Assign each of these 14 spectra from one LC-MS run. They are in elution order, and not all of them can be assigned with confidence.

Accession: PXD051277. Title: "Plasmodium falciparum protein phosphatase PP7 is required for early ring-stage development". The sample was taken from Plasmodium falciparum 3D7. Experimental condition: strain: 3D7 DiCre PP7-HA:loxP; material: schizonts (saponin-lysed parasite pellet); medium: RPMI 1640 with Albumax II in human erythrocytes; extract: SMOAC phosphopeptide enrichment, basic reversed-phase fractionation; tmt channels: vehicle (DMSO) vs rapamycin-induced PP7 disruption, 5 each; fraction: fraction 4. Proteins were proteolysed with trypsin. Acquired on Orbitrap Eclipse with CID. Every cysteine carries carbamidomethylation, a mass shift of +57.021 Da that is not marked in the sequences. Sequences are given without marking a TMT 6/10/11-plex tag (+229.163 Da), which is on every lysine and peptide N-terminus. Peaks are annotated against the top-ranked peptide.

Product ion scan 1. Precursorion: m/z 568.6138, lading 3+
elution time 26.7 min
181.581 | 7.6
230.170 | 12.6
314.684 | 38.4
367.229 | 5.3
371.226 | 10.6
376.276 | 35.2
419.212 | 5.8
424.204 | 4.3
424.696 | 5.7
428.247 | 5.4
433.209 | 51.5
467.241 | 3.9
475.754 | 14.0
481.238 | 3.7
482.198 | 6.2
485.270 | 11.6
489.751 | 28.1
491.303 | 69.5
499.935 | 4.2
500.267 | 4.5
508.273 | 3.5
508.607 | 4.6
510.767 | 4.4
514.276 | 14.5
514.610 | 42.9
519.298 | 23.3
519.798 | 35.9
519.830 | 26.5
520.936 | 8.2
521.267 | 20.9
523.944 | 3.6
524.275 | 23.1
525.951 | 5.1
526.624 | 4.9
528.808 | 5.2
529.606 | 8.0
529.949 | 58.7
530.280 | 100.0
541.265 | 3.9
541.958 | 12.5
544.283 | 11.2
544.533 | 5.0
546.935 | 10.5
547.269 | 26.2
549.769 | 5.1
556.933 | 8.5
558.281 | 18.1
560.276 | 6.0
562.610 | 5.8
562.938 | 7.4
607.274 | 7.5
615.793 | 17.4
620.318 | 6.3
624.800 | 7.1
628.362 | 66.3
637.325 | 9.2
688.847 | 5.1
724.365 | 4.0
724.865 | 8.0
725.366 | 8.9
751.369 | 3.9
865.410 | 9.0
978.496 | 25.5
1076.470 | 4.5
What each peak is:
mz,ion
376.276,y1 +K
491.303,y2 +D
628.362,y3 +H
314.684,y3 2+
371.226,y4 2+ +L
428.247,y5 2+ +N
485.270,y6 2+ +N
367.229,b1 +H
482.198,b6 2+
1076.470,b7 +L
607.274,b8 2+ +H
620.318,y9-H3PO4 2+
637.325,b4-H3PO4
751.369,b5-H3PO4
865.410,b6-H3PO4
433.209,b6-H3PO4 2+
978.496,b7-H3PO4
489.751,b7-H3PO4 2+
558.281,b8-H3PO4 2+
615.793,b9-H3PO4 2+
562.610,p-H2O 3+
562.938,p-NH3 3+
230.170,whole tag
Best match: HS[Phospho]NSNNLHDK (confidence 80%); alternatively HSNS[Phospho]NNLHDK (confidence 20%)
Protein's organism: Plasmodium falciparum

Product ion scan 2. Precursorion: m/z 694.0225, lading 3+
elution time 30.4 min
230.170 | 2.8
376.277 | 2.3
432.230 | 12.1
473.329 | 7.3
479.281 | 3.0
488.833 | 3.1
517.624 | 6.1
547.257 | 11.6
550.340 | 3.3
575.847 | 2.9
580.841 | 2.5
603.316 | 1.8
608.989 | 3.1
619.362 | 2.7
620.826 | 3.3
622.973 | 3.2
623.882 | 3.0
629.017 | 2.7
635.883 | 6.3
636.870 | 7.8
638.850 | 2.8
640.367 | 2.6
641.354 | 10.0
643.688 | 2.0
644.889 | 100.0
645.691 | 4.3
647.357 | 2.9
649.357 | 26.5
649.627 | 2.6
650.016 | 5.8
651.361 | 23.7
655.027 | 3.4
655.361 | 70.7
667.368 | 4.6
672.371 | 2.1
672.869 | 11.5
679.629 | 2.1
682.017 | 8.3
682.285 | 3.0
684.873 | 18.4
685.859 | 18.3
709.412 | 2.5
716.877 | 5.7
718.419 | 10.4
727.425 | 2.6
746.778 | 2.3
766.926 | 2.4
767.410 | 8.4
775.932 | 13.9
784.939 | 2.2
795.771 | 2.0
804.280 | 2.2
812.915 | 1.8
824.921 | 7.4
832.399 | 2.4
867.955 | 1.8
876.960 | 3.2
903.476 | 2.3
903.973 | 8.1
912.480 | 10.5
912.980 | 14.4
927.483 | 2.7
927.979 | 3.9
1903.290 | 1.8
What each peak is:
mz,ion
376.277,y1 +K
550.340,y3 +SS
767.410,y9 2+
824.921,y10 2+ +D
432.230,b2 +SD
547.257,b3 +D
832.399,b5 +RE
638.850,b7 2+ +SK
619.362,y4-H3PO4
575.847,y7-H3PO4 2+
640.367,y8-H3PO4 2+
718.419,y9-H3PO4 2+
775.932,y10-H3PO4 2+
716.877,b9-H3PO4 2+
230.170,whole tag
Best match: SDDRESKSS[Phospho]SSK (confidence 75%); alternatively SDDRESKS[Phospho]SSSK (confidence 20%)
Protein's organism: Plasmodium falciparum

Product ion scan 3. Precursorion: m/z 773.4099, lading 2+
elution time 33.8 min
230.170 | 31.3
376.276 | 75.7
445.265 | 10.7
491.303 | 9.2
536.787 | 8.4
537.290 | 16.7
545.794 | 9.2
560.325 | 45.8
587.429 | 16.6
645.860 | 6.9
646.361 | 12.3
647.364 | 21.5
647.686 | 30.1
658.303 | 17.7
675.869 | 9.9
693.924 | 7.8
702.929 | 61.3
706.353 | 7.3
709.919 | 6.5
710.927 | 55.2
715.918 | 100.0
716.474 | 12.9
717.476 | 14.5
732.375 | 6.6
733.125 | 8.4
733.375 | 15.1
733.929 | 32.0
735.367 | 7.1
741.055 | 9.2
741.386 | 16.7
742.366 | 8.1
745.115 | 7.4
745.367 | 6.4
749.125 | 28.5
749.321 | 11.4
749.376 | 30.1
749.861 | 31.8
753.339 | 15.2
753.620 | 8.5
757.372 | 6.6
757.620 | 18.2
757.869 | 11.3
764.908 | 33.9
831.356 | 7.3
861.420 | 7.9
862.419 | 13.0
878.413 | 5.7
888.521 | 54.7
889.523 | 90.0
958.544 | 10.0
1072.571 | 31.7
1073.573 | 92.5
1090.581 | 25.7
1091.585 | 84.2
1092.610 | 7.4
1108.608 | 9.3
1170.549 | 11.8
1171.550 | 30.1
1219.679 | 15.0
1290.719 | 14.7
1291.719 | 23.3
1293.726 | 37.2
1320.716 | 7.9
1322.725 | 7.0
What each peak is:
mz,ion
376.276,y1 +K
491.303,y2 +D
658.303,y3 +S[Phospho]
587.429,b1 +K
716.474,b2 +E
888.521,b4 +GD
1170.549,b6 +S[Phospho]D
560.325,y3-H3PO4
732.375,y5-H3PO4
861.420,y6-H3PO4
1072.571,b6-H3PO4
536.787,b6-H3PO4 2+
230.170,whole tag
Best match: KEGDS[Phospho]DK (confidence 98%)
Modifications: phosphorylation on S5; Elemental formula: C54[13C]12H112N12[15N]3O24P; Precursor mass error: -0.2 ppm; Intensity explained: 22%; Protein's organism: Plasmodium falciparum

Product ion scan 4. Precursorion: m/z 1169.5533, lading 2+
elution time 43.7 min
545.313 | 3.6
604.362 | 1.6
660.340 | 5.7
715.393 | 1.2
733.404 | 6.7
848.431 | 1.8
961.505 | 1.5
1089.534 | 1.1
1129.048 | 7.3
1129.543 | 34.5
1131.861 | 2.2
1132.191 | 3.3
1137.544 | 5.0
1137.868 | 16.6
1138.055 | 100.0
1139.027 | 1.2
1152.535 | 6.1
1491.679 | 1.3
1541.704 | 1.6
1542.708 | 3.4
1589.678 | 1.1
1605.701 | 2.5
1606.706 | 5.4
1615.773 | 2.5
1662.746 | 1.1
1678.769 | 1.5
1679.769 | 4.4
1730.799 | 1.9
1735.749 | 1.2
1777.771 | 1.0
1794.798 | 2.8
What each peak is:
mz,ion
604.362,y3 +NNK
733.404,y4 +E
848.431,y5 +D
1678.769,y12
545.313,b3 +LSD
660.340,b4 +D
1605.701,b12
715.393,y4-H2O
1541.704,b12-CH4SO
Best match: LSDDNNNNNM[Oxidation]IDENNK (confidence 90%)
Modifications: oxidation on M10; Elemental formula: C87[13C]8H154N26[15N]2O38S; Precursor mass error: +0.5 ppm; Intensity explained: 11%; Protein's organism: Plasmodium falciparum

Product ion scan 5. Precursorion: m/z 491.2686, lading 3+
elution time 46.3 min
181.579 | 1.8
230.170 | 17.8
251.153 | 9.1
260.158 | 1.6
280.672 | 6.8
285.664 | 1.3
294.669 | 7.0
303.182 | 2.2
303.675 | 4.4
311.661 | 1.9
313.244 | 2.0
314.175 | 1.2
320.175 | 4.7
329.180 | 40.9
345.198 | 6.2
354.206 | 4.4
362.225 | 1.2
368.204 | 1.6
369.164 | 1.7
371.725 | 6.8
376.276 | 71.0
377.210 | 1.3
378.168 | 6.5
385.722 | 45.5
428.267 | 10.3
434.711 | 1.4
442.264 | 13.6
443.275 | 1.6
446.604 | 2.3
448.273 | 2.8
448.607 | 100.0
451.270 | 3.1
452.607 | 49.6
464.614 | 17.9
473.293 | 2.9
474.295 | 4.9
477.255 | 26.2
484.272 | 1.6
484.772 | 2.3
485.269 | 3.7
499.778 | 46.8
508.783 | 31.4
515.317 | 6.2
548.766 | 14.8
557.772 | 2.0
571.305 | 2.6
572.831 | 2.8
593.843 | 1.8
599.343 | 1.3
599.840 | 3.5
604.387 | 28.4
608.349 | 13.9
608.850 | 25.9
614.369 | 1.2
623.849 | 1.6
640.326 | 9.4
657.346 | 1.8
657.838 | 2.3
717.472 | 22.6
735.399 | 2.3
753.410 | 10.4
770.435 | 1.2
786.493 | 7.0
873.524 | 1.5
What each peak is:
mz,ion
376.276,y1 +K
604.387,y3 +ID
717.472,y4 +L
345.198,b1 +D
251.153,b2 2+ +R
294.669,b3 2+ +S
378.168,b4 2+ +S[Phospho]
434.711,b5 2+ +L
548.766,b7 2+ +ID
473.293,y2-H2O
786.493,y5-H3PO4
873.524,y6-H3PO4
515.317,y7-H3PO4 2+
484.272,b2-NH3
571.305,b3-NH3
285.664,b3-H2O 2+
657.346,b4-H3PO4
329.180,b4-H3PO4 2+
369.164,b4-H2O 2+
770.435,b5-H3PO4
385.722,b5-H3PO4 2+
442.264,b6-H3PO4 2+
499.778,b7-H3PO4 2+
485.269,p-H2O 3+
230.170,whole tag
Best match: DRSS[Phospho]LIDK (confidence 90%); alternatively DRS[Phospho]SLIDK (confidence 5%)
Modifications: phosphorylation on S4; Elemental formula: C54[13C]8H109N14[15N]2O22P; Precursor mass error: -0.6 ppm; Intensity explained: 49%; Protein's organism: Plasmodium falciparum

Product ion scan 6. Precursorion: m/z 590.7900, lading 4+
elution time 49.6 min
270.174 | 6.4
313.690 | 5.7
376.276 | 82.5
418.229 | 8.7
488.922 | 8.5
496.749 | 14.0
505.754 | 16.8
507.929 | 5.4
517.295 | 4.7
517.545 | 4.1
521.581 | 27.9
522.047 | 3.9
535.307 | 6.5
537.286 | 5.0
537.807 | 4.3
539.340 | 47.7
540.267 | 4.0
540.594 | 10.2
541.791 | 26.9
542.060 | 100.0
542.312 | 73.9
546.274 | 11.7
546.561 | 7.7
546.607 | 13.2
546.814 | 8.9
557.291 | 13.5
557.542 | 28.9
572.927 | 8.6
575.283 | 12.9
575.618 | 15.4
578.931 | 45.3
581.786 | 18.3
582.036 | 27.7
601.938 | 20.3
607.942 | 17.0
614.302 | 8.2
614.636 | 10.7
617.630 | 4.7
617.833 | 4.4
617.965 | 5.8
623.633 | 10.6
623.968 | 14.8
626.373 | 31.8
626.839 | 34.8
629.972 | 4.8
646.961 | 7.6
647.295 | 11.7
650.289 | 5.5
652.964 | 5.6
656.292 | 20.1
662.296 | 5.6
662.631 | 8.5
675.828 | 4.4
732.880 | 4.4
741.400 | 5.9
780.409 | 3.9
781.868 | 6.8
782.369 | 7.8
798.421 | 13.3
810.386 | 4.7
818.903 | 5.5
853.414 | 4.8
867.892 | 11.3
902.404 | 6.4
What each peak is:
mz,ion
376.276,y1 +K
539.340,y2 +Y
270.174,y2 2+
626.373,y3 +S
313.690,y3 2+
741.400,y4 +D
798.421,y5 +G
505.754,y7 2+ +PD
535.307,b5 2+
675.828,b7 2+ +NS[Phospho]
781.868,b9 2+ +PD
521.581,b9 3+
810.386,b10 2+ +G
867.892,b11 2+ +D
578.931,b11 3+
607.942,b12 3+ +S
662.296,b13 3+ +Y
780.409,y5-H2O
496.749,y7-H2O 2+
540.267,y8-H3PO4 2+
626.839,b7-H3PO4 2+
732.880,b9-H3PO4 2+
818.903,b11-H3PO4 2+
902.404,b12-H2O 2+
662.631,b13 3+ M+1
782.369,b9 2+ M+1
Best match: SKHEENS[Phospho]PDGDSYK (confidence 95%)
Modifications: phosphorylation on S7; Elemental formula: C89[13C]12H158N22[15N]3O37P; Precursor mass error: +0.3 ppm; Intensity explained: 43%; Protein's organism: Plasmodium falciparum

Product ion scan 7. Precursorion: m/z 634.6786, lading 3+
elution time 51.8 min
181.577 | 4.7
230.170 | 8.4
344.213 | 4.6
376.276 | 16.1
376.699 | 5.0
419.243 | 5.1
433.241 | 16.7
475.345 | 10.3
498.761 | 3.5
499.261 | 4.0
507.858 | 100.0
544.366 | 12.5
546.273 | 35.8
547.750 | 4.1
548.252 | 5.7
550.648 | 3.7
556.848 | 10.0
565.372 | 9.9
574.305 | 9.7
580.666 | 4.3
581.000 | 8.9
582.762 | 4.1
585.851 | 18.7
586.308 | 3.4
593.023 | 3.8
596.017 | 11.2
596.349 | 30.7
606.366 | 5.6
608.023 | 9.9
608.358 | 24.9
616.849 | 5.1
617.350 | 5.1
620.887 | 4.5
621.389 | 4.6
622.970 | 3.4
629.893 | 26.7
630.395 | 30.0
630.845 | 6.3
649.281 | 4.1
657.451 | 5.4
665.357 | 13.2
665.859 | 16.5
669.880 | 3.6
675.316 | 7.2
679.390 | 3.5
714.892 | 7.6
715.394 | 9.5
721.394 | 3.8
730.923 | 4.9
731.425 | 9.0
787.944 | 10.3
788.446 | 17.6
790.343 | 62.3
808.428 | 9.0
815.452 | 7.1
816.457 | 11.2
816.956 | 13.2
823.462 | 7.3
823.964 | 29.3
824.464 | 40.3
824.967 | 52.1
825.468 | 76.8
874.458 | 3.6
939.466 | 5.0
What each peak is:
mz,ion
376.276,y1 +K
475.345,y2 +V
556.848,y5 2+ +KIS[Phospho]
344.213,b1 +N
546.273,b3 +SD
675.316,b4 +E
790.343,b5 +D
574.305,b6 2+ +K
630.845,b7 2+ +I
544.366,y3-H3PO4
657.451,y4-H3PO4
507.858,y5-H3PO4 2+
565.372,y6-H3PO4 2+
629.893,y7-H3PO4 2+
669.880,y7-H2O 2+
730.923,y9-H3PO4 2+
665.357,b8-H3PO4 2+
714.892,b9-H3PO4 2+
230.170,whole tag
630.395,y7-H3PO4 2+ M+1
665.859,b8-H3PO4 2+ M+1
715.394,b9-H3PO4 2+ M+1
Best match: NSDEDKIS[Phospho]VK (confidence 99%)
Modifications: phosphorylation on S8; Elemental formula: C70[13C]12H140N16[15N]3O29P; Precursor mass error: +1.3 ppm; Intensity explained: 45%; Protein's organism: Plasmodium falciparum

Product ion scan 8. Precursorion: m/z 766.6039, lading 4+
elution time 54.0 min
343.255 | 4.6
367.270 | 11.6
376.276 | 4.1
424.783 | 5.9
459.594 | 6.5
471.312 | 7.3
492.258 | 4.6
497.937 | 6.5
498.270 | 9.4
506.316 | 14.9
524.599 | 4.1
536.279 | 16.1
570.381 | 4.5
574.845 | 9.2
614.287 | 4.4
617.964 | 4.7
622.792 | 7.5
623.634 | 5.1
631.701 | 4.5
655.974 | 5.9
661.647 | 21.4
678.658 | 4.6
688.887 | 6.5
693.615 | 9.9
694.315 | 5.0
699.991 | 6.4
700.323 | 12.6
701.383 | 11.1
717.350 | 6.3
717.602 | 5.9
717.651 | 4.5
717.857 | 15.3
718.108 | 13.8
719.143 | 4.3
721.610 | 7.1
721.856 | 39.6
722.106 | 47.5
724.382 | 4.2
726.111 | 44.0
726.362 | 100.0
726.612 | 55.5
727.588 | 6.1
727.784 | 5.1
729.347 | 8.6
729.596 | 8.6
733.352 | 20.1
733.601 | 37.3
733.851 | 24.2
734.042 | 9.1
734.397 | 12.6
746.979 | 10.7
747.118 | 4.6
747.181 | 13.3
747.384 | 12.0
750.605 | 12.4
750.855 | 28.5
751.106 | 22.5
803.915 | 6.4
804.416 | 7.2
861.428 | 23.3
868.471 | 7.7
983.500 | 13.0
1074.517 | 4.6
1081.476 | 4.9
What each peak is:
mz,ion
376.276,y1 +K
367.270,y2 2+ +K
424.783,y3 2+ +D
506.316,y4 2+ +Y
574.845,y5 2+ +H
688.887,y7 2+ +NN
459.594,y7 3+
497.937,y8 3+ +D
803.915,y9 2+ +D
536.279,y9 3+
861.428,y10 2+ +D
623.634,y11 3+ +M[Oxidation]
661.647,y12 3+ +N
699.991,y13 3+ +D
343.255,b1 +L
471.312,b2 +Q
570.381,b3 +V
1081.476,b7
868.471,b6-H3PO4
983.500,b7-H3PO4
750.605,p-CH4SO 4+
498.270,y8 3+ M+1
700.323,y13 3+ M+1
750.855,p-CH4SO 4+ M+1
751.106,p-CH4SO 4+ M+2
804.416,y9 2+ M+1
Best match: LQVS[Phospho]NDDNM[Oxidation]DDDNNHYDKK (confidence 99%)
Modifications: phosphorylation on S4 and oxidation on M9; Elemental formula: C115[13C]12H199N31[15N]3O49PS; Precursor mass error: -1.0 ppm; Intensity explained: 32%; Protein's organism: Plasmodium falciparum

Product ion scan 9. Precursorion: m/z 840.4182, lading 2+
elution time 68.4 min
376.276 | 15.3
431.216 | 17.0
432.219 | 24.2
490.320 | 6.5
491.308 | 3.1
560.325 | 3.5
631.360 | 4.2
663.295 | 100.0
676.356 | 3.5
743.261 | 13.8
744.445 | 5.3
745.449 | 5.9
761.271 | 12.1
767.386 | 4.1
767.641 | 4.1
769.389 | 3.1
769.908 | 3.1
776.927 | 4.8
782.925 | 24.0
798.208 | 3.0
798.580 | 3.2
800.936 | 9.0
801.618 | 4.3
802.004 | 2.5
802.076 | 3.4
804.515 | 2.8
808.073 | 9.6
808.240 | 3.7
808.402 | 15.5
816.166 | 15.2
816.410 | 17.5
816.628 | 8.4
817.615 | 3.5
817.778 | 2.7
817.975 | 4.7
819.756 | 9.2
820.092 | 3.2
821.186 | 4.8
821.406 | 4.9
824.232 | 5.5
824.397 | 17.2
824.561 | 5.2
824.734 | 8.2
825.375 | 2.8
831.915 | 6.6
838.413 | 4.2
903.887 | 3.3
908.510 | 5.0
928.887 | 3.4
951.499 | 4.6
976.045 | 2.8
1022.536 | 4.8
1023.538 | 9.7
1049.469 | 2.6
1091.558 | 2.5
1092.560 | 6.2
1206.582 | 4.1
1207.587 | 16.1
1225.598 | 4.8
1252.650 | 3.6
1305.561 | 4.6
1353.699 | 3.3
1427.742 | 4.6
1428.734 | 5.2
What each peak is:
mz,ion
376.276,y1 +K
1049.469,y6
631.360,b4
744.445,b5 +L
1022.536,b7 +YD
560.325,y3-H3PO4
838.413,y5-H3PO4
951.499,y6-H3PO4
1091.558,b8-H3PO4
1206.582,b9-H3PO4
Best match: TSNVLYDS[Phospho]DK (confidence 90%)
Modifications: phosphorylation on S8; Elemental formula: C64[13C]8H117N14[15N]2O27P; Precursor mass error: -0.1 ppm; Intensity explained: 10%; Protein's organism: Plasmodium falciparum

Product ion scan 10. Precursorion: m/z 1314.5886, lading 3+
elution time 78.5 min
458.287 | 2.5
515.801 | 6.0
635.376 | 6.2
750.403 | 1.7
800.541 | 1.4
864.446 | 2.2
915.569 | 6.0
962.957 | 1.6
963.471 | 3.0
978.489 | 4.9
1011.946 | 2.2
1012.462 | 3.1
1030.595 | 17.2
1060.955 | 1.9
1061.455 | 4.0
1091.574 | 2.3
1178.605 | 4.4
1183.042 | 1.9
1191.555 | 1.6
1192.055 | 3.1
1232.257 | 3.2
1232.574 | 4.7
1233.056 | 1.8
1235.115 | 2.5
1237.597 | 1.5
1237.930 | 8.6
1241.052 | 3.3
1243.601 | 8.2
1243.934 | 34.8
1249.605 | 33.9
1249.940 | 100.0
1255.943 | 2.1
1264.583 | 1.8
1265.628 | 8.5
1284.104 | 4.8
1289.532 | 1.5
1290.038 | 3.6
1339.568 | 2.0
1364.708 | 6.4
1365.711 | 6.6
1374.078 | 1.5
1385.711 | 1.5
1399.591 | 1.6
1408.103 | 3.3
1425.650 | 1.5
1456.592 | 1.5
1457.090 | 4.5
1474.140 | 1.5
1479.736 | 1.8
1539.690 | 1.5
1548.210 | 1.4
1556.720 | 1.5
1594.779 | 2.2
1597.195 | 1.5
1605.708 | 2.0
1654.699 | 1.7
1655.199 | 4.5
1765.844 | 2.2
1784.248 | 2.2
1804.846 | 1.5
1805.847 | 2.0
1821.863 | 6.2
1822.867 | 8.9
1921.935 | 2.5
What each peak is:
mz,ion
635.376,y3 +CVK
750.403,y4 +D
864.446,y5 +N
978.489,y6 +N
1091.574,y7 +L
1178.605,y8 +S
1265.628,y9 +S
1364.708,y10 +V
1479.736,y11 +D
1821.863,y15
1456.592,y24 2+
800.541,b3 +NVK
915.569,b4 +D
458.287,b4 2+
1030.595,b5 +D
515.801,b5 2+
1060.955,b14 2+
1289.532,b19 2+
1804.846,y15-NH3
1374.078,b21-NH3 2+
1061.455,b14 2+ M+1
1290.038,b19 2+ M+1
1365.711,y10 M+1
1457.090,y24 2+ M+1
1805.847,y15-NH3 M+1
1822.867,y15 M+1
Best match: NVKDDGNNS[Phospho]S[Phospho]ENEVGGNNDVSSLNNDCVK (confidence 90%)
Modifications: phosphorylation on S9 and phosphorylation on S10; Elemental formula: C143[13C]12H254N43[15N]3O67P2S; Precursor mass error: +1.2 ppm; Intensity explained: 31%; Protein's organism: Plasmodium falciparum

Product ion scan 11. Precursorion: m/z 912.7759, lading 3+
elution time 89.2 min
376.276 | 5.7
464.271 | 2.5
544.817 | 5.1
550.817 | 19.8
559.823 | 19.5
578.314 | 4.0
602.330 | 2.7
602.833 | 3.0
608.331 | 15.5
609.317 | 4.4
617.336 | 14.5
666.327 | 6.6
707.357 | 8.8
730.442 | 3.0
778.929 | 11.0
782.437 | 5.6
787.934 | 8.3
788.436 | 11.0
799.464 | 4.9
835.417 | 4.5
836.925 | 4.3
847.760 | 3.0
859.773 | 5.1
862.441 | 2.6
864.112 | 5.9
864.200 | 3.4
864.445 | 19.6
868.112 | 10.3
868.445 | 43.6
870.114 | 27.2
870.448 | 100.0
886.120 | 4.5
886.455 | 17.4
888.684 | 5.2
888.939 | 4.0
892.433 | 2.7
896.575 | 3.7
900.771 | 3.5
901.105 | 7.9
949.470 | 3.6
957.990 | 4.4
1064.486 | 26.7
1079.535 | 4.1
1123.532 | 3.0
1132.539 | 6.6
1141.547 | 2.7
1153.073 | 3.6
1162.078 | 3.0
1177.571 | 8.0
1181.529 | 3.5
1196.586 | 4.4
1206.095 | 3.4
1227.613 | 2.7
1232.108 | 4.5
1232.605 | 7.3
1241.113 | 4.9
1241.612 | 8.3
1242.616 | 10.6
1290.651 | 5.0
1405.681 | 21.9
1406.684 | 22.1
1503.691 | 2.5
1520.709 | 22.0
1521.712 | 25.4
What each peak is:
mz,ion
376.276,y1 +K
666.327,y9 2+
836.925,y12 2+ +ILD
464.271,b2 +SF
578.314,b3 +N
707.357,b4 +E
835.417,b5 +Q
1064.486,b7 +ND
1177.571,b8 +I
1290.651,b9 +L
1405.681,b10 +D
1520.709,b11 +D
730.442,y4-H3PO4
559.823,y8-H3PO4 2+
617.336,y9-H3PO4 2+
787.934,y12-H3PO4 2+
1503.691,b11-NH3
788.436,y12-H3PO4 2+ M+1
1406.684,b10 M+1
1521.712,b11 M+1
Best match: SFNEQNDILDDTSLSS[Phospho]REK (confidence 65%); alternatively SFNEQNDILDDTSLS[Phospho]SREK (confidence 15%); alternatively SFNEQNDILDDTS[Phospho]LSSREK (confidence 15%)
Protein's organism: Plasmodium falciparum

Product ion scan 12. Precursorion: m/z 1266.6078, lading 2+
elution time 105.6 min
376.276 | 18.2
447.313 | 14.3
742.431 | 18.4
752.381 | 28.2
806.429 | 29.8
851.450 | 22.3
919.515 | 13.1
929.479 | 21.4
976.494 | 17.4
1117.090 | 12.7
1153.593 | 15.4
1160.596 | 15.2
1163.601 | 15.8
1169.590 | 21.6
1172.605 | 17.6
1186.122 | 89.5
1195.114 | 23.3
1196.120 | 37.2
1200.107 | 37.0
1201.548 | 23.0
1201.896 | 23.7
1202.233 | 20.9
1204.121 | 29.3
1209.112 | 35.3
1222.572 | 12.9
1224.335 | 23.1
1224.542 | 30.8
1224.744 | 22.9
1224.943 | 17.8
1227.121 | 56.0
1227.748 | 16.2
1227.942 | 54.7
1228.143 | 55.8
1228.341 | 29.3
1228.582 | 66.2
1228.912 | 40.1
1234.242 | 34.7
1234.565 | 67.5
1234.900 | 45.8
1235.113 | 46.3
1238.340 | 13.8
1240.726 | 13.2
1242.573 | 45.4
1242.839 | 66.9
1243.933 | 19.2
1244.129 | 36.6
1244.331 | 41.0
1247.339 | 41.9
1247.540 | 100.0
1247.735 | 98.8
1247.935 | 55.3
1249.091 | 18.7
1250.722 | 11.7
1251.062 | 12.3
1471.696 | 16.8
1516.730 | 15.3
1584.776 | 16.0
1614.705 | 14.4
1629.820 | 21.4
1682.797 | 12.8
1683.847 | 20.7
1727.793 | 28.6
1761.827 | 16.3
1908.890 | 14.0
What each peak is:
mz,ion
376.276,y1 +K
447.313,y2 +A
806.429,y5 +PM[Oxidation]D
919.515,y6 +I
976.494,b6
742.431,y5-CH4SO
Best match: NEIQFDQS[Phospho]NIDIPM[Oxidation]DAK (confidence 90%)
Modifications: phosphorylation on S8 and oxidation on M14; Elemental formula: C100[13C]8H173N24[15N]2O39PS; Precursor mass error: -0.4 ppm; Intensity explained: 6%; Protein's organism: Plasmodium falciparum

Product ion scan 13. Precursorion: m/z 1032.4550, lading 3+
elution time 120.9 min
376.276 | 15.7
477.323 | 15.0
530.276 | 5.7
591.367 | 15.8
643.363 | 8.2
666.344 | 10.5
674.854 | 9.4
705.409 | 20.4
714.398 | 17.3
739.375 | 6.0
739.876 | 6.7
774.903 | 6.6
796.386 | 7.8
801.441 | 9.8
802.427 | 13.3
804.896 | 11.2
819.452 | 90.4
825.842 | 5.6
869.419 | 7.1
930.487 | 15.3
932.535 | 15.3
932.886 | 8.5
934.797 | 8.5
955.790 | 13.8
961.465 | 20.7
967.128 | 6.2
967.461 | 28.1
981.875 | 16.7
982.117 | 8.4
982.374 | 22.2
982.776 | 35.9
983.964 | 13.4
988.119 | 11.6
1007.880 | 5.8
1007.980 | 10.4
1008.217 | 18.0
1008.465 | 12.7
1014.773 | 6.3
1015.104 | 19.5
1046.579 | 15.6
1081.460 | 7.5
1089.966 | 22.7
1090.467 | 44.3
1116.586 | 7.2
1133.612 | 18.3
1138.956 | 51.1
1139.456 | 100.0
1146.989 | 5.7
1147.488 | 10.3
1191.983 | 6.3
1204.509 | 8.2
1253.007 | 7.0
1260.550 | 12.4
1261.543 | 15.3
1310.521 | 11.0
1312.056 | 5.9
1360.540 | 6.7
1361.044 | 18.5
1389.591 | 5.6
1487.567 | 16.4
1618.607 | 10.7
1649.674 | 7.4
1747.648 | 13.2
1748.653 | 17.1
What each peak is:
mz,ion
376.276,y1 +K
477.323,y2 +T
591.367,y3 +N
705.409,y4 +N
819.452,y5 +N
932.535,y6 +I
1046.579,y7 +N
1133.612,y8 +S
674.854,y10 2+ +NT
739.375,y11 2+ +E
804.896,y12 2+ +M
869.419,y13 2+ +E
530.276,b3 +NGE
643.363,b4 +L
714.398,b5 +A
1487.567,b10
1618.607,b11 +M
1747.648,b12 +E
801.441,y5-H2O
802.427,y5-NH3
1116.586,y8-NH3
666.344,y10-NH3 2+
796.386,y12-NH3 2+
930.487,b7-H3PO4
1260.550,b9-H3PO4
1389.591,b10-H3PO4
1649.674,b12-H3PO4
739.876,y11 2+ M+1
1261.543,b9-H3PO4 M+1
1748.653,b12 M+1
Best match: NGELAS[Phospho]FS[Phospho]YEMENTSNINNNTK (confidence 95%)
Modifications: phosphorylation on S6 and phosphorylation on S8; Elemental formula: C118[13C]8H199N31[15N]2O51P2S; Precursor mass error: +1.1 ppm; Intensity explained: 43%; Protein's organism: Plasmodium falciparum

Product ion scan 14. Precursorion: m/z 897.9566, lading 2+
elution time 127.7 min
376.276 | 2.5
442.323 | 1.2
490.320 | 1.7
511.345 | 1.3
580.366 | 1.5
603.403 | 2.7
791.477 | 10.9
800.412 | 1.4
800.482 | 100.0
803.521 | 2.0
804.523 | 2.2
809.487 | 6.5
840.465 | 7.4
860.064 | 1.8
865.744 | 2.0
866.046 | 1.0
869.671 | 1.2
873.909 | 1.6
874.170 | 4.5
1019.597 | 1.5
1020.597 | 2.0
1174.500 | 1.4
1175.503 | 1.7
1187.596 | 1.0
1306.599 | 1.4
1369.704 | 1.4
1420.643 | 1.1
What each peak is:
mz,ion
376.276,y1 +K
490.320,y2 +N
603.403,y3 +L
803.521,y5 +SI
1019.597,y7 +SE
442.323,b2 +VL
511.345,b3-H3PO4
1174.500,b8-H2O
1175.503,b8-H2O M+1
Best match: VLS[Phospho]S[Phospho]SESILNK (confidence 85%)
Modifications: phosphorylation on S3 and phosphorylation on S4; Elemental formula: C66[13C]8H131N15[15N]2O29P2; Precursor mass error: +0.2 ppm; Intensity explained: 10%; Protein's organism: Plasmodium falciparum